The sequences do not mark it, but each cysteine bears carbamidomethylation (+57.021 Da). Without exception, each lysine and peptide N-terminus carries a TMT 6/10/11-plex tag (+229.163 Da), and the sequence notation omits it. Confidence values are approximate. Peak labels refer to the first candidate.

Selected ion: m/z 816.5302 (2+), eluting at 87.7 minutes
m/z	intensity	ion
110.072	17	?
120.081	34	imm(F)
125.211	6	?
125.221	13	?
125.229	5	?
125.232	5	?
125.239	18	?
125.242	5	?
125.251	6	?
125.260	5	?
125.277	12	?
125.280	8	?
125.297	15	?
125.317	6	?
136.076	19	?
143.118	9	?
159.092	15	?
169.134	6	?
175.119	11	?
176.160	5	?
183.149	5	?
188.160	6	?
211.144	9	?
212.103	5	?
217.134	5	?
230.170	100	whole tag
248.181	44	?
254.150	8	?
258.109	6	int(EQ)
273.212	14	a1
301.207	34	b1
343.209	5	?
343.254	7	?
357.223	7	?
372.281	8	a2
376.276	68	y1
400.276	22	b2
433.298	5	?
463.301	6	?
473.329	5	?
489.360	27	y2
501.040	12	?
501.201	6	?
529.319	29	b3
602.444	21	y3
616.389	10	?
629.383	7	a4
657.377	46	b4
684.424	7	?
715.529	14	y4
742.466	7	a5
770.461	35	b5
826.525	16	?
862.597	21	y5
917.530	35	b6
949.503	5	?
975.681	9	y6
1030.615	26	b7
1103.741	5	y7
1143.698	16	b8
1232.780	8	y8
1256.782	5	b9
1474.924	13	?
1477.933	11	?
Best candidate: AVEQIFLLLK (prob. 99%)
Mods: only the fixed ones | Molecular formula: C73[13C]8H136N14[15N]2O18 | Monoisotopic mass: 1631.0428 Da | Mass error: +1.9 ppm | Bonds covered: 9 of 9 | Precursor neutral mass: 1631.046 Da

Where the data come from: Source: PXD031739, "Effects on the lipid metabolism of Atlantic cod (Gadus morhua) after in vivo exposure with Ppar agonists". The sample comes from Gadus morhua. Proteolytic enzyme: trypsin. Instrument: Q Exactive (fragmentation by HCD).